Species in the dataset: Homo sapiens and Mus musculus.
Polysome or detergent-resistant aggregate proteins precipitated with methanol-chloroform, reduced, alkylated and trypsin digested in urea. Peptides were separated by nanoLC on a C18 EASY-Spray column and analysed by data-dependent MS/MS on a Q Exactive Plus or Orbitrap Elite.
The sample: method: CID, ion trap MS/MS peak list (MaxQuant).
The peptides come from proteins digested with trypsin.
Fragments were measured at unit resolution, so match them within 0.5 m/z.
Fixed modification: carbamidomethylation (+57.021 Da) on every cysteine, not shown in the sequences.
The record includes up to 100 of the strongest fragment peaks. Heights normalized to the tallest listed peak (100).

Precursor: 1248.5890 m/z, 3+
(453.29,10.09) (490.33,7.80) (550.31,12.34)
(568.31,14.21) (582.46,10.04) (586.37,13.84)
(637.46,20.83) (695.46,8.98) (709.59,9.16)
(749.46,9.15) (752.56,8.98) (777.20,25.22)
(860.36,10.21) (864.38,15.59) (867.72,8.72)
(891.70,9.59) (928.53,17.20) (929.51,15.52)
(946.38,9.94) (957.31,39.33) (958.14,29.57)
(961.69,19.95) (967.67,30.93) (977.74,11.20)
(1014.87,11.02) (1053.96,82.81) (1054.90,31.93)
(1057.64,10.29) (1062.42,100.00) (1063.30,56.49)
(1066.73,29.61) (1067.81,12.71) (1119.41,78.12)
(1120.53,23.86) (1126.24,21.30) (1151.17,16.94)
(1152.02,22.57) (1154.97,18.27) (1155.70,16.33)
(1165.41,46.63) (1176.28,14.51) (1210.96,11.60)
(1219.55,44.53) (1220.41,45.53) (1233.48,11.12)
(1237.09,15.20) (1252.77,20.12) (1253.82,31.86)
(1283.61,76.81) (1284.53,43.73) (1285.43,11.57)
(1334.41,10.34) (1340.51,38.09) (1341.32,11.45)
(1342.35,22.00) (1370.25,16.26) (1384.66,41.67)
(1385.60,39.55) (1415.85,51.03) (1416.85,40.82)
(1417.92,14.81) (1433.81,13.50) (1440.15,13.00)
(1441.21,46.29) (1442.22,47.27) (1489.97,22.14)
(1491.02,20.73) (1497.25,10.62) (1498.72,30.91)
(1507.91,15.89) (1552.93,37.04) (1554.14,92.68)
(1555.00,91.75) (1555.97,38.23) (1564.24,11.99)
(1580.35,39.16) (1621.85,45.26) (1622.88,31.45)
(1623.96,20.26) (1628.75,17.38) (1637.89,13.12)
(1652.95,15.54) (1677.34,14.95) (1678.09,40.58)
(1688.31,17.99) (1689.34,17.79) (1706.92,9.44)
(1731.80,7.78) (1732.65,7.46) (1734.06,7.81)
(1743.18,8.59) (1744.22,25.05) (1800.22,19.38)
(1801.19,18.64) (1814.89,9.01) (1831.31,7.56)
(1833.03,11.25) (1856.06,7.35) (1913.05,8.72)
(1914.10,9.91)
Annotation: 453.29 b5-H2O, 490.33 y4, 568.31 b6-H2O, 586.37 b6, 637.46 y5, 749.46 b7, 752.56 y6, 777.20 y13++ or b22+++, 864.38 b8, 928.53 y16++, 957.31 y17++, 967.67 y8, 1053.96 y28+++, 1062.42 y19++, 1066.73 y9, 1067.81 y9 isotope, 1119.41 y20++, 1154.97 y31+++, 1165.41 b22++, 1219.55 y22++, 1252.77 y11, 1283.61 y23++, 1384.66 y25++, 1415.85 y12, 1416.85 y12 isotope, 1440.15 b27++, 1441.21 y26++, 1498.72 y27++, 1507.91 b14, 1552.93 y13, 1554.14 b29++, 1621.85 b15, 1622.88 b15 isotope, 1677.34 b31++, 1688.31 y30++, 1731.80 y31++, 1734.06 b32-H2O++, 1743.18 b32++, 1856.06 y16, 1913.05 y17, 1914.10 y17 isotope
Call: N[Ammonia-loss]NASTDYDLSDKSINPLGGFVHYGEVTNDFVMLK, very low or NN[Ammonia-loss]ASTDYDLSDKSINPLGGFVHYGEVTNDFVMLK, very low